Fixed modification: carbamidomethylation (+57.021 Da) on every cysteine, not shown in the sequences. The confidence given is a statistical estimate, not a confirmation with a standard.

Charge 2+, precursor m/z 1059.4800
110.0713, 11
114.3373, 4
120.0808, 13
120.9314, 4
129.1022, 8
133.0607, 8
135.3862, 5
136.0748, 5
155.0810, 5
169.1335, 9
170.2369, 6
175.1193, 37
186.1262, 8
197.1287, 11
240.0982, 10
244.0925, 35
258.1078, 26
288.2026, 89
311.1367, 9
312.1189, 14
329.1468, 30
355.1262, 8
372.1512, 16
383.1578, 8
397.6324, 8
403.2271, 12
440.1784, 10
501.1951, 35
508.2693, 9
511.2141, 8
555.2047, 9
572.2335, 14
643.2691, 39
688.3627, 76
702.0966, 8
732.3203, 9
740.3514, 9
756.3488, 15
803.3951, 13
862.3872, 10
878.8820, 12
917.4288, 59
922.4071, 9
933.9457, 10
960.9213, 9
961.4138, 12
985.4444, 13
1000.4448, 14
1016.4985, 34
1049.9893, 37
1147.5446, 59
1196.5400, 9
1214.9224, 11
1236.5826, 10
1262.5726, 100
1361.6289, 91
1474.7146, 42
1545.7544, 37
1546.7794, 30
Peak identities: y1 175.1193, int QE-H2O 240.0982, b2 244.0925, int QE 258.1078, y2 288.2026, int QEA-H2O 311.1367, int QEA 329.1468, b3-NH3 355.1262, b3 372.1512, y3 403.2271, b4 501.1951, b5-NH3 555.2047, b5 572.2335, b6 643.2691, y6 688.3627, b7 756.3488, y7 803.3951, y8 917.4288, y9 1016.4985, parent-H2O++ 1049.9893, y10 1147.5446, y11 1262.5726, y12 1361.6289, y13 1474.7146, y14 1545.7544
Assignment: DQQEAALVDMVNDGVEDLR picked at isotope +1
Conf.: good
Modified residues: none | Explained intensity: 74% | Bond coverage: 15 of 18 | Species: Homo sapiens | Measured neutral mass: 2116.945 Da (M+1 peak)

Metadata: This one is from Homo sapiens. Proteins were cut into peptides with trypsin. The experiment used HCD for fragmentation.